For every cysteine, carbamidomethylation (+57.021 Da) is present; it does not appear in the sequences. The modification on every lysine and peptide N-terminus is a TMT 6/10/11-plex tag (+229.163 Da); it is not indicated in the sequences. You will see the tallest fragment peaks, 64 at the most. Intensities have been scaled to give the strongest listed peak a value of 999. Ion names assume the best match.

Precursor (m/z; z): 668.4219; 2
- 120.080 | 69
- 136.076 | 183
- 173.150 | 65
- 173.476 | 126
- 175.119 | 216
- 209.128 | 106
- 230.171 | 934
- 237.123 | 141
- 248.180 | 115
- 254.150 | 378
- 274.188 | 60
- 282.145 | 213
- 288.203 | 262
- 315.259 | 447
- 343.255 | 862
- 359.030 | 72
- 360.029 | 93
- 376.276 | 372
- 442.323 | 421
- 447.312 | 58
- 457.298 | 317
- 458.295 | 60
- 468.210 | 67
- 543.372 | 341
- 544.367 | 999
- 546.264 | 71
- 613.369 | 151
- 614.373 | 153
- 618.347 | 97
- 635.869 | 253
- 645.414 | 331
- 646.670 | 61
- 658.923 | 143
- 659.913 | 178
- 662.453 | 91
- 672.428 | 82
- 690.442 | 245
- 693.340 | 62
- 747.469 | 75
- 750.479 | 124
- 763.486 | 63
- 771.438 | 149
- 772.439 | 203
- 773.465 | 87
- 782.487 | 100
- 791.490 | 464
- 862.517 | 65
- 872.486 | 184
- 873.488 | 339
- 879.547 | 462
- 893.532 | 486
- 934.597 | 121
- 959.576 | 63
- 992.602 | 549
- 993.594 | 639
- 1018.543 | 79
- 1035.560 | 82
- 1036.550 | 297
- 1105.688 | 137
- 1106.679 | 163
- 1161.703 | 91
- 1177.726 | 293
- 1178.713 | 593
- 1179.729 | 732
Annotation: 376.276 [y1 +K] | 447.312 [y2 +A] | 544.367 [y3 +P] | 645.414 [y4 +T] | 893.532 [y6 +TF] | 992.602 [y7 +V] | 343.255 [b1 +I] | 442.323 [b2 +V] | 543.372 [b3 +T] | 690.442 [b4 +F] | 791.490 [b5 +T] | 959.576 [b7 +PA] | 672.428 [b4-18] | 315.259 [a1] | 658.923 [parent-18^2] | 120.080 [Imm-F] | 230.171 [tag ion]
Putative peptide: IVTFTPAK with an M+1 precursor [probable]; alternatively LNPPVIAINR [unlikely]
The evidence is split between these peptides.
Modified residues: only the fixed ones; Chemical formula: C58[13C]8H109N11[15N]2O15; Measured neutral mass: 1334.829 Da (M+1 peak)

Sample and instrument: Organism: Chlamydomonas reinhardtii. Recorded for this sample: material: extracellular vesicles from culture medium. The enzyme used for digestion was trypsin. MS2 spectra: HCD, acquired on Orbitrap Fusion.